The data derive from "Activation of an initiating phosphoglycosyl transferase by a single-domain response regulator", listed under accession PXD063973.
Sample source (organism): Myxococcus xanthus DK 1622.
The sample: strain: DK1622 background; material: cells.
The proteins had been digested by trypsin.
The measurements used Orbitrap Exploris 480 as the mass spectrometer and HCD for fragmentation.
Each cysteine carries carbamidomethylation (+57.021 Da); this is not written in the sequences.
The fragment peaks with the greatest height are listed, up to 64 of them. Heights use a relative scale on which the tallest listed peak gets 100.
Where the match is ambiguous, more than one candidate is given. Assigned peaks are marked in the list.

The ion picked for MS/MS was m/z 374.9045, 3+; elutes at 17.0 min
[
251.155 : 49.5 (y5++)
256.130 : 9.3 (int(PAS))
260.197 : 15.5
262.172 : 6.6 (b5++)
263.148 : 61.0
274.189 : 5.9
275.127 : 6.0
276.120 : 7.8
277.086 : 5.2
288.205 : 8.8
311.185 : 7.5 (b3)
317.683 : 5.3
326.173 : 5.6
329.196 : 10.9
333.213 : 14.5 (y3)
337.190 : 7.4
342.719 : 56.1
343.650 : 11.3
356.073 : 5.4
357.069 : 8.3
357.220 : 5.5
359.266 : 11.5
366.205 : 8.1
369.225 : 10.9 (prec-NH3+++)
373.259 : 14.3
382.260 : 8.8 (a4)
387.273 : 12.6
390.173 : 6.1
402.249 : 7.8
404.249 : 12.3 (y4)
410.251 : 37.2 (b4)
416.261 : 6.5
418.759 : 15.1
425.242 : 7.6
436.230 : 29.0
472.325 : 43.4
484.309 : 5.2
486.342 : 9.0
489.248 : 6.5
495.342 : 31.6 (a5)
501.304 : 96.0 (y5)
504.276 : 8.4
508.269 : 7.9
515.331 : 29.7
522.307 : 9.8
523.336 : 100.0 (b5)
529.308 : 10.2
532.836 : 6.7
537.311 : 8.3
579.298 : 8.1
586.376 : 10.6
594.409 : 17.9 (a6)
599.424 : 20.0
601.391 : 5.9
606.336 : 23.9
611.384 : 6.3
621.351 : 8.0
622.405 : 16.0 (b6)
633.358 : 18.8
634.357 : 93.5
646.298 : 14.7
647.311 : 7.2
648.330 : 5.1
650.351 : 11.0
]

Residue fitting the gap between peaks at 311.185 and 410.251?
The gap equals 99.066 and corresponds to valine (V), which has a residue mass of 99.068.

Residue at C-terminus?
K = lysine.

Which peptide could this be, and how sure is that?
RPGVLVPASVK [99%]

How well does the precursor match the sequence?
With a calculated m/z of 374.9046, the error comes to -0.4 ppm.

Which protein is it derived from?
Stringent starvation protein B (MXAN_2058, Q1DAN6), residues 30 to 40.